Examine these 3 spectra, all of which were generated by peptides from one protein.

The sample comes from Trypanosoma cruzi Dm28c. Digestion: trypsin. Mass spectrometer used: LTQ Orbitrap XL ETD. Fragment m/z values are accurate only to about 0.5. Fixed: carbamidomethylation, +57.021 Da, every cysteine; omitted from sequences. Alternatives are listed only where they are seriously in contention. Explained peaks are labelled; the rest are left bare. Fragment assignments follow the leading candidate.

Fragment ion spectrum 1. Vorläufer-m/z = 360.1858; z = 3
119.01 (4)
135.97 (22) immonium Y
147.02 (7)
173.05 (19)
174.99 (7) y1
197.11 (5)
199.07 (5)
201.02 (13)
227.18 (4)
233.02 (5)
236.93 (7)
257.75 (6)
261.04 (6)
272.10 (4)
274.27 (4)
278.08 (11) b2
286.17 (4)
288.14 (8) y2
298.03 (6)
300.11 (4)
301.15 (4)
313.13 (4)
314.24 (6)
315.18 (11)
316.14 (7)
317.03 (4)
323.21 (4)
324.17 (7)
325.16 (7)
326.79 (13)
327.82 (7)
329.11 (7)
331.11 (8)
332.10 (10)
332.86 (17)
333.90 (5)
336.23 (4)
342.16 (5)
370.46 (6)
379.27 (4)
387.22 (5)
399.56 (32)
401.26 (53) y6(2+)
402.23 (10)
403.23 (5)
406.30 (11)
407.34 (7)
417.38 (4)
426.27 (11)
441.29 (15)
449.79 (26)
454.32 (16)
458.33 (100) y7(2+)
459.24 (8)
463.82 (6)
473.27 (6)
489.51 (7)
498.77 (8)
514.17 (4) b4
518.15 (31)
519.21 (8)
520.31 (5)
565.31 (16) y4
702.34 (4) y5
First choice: YNVHYNIR (prob. 99%)

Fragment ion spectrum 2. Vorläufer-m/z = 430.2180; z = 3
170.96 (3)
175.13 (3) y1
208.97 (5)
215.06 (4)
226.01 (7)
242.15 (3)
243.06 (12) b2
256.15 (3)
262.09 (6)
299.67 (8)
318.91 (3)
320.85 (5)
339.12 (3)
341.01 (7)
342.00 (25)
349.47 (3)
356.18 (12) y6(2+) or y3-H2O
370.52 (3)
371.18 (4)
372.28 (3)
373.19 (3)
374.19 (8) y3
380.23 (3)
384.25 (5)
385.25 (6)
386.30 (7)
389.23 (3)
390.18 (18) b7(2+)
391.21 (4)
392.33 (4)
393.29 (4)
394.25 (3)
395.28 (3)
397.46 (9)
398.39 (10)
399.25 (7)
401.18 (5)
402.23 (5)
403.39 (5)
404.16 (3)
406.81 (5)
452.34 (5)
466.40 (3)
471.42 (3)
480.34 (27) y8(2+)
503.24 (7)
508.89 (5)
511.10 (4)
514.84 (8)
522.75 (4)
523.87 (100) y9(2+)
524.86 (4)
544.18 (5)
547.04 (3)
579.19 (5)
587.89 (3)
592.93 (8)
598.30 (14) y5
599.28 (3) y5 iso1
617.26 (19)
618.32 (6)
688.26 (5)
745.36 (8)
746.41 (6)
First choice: NQSFTLSHAQR (prob. 99%)

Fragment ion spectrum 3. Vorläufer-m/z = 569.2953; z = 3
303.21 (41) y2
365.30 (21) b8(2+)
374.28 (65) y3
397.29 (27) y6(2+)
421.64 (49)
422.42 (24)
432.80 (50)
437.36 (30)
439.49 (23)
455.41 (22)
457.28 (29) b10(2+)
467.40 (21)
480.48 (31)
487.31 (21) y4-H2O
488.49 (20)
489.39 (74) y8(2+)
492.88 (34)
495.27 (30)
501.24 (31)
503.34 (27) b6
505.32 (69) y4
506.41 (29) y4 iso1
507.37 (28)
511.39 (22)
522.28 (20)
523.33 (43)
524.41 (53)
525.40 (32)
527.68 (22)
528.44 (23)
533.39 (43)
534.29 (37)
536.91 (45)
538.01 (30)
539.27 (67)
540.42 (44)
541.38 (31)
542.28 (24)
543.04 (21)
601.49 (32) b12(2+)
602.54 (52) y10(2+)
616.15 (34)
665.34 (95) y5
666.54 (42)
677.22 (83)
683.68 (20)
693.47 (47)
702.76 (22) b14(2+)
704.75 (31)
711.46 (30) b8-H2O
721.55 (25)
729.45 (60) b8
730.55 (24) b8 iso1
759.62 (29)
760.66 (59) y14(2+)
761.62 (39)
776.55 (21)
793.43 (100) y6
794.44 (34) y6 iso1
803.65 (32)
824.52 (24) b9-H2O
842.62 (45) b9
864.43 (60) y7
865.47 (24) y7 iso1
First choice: VSSTGALLLAQCMAQR (prob. 99%)

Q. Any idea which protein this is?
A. Uncharacterized protein (TCDM_08767, V5D7G9).

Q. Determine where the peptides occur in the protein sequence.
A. VSSTGALLLAQCMAQR (150-165), NQSFTLSHAQR (195-205), YNVHYNIR (331-338).

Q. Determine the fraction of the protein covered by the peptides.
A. Out of 350 residues, 35; that is 10%.